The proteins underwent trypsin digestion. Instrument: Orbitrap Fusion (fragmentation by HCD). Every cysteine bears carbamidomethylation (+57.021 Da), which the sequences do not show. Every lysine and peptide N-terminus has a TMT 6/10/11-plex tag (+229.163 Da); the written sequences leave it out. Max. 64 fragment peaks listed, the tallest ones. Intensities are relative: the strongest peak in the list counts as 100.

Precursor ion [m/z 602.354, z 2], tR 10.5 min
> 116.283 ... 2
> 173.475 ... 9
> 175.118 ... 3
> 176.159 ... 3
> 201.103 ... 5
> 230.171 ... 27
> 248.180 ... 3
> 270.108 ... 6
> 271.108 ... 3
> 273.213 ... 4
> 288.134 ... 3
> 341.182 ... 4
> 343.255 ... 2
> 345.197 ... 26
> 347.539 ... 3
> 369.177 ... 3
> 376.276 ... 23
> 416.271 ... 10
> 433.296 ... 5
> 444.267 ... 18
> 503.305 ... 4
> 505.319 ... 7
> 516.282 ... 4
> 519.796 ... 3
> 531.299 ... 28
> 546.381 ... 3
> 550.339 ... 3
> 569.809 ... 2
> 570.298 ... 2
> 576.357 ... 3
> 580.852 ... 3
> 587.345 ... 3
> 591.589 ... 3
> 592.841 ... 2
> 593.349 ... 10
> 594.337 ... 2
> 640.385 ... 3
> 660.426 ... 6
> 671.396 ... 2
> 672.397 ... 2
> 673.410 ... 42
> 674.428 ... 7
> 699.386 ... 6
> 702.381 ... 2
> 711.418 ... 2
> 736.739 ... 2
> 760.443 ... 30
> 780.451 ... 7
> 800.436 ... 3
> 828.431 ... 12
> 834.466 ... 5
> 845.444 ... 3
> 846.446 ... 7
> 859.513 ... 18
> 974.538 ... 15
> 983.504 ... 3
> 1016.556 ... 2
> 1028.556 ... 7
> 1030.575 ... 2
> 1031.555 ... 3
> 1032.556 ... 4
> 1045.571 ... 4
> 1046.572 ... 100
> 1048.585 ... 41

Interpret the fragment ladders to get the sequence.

The 2+ precursor at m/z 602.354 corresponds to a neutral mass of 1202.693 Da.

y ladder, starting at 19.018 for water plus a proton, read from the C-terminus:
y1 376.276: +357.258 = K(+229.16)
y2 505.319: +129.043 = E
y3 576.357: +71.038 = A
y4 673.410: +97.053 = P
y5 760.443: +87.033 = S
y6 859.513: +99.070 = V
Difference between MH+ and the last y ion: 344.19 = D with the terminal +229.16

The b series is read from the N-terminus and starts from a proton (1.007):
b1 345.197: +344.190 = D with the terminal +229.16
b2 444.267: +99.070 = V
b3 531.299: +87.032 = S
b5 699.386: +168.087 = possibly A + P (order not shown)
b6 828.431: +129.045 = E
MH+ minus water minus the last b ion: 357.26 = K(+229.16)

The spectrum is assigned to DVSPAEK, calculated mass 1202.691 Da.

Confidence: near certain
Ion assignments: tag ion at 230.171 | b1 at 345.197 | y1 at 376.276 | a2 at 416.271 | b2 at 444.267 | a3 at 503.305 | y2 at 505.319 | b3 at 531.299 | y3 at 576.357 | parent-H2O^2 at 593.349 | a5 at 671.396 | y4 at 673.410 | b5 at 699.386 | y5 at 760.443 | a6 at 800.436 | b6 at 828.431 | y6 at 859.513